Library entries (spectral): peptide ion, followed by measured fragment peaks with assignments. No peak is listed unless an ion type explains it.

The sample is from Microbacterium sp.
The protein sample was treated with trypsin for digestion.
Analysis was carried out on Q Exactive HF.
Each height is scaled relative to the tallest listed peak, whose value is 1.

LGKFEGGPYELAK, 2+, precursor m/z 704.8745
102.055/0.033 <imm(E)>
120.081/0.054 <imm(F)>
129.102/1.000 <y1-H2O>
130.086/0.106 <y1-NH3>
147.113/0.172 <y1>
171.113/0.042 <b2>
186.124/0.350 <int. GK>
218.149/0.140 <y2>
299.207/0.055 <b3>
331.235/0.061 <y3>
446.275/0.175 <b4>
575.313/0.044 <b5>
720.394/0.043 <y6>
777.411/0.044 <y7>
834.435/0.265 <y8>
963.473/0.204 <y9>
1110.553/0.254 <y10>
Certainty: 99%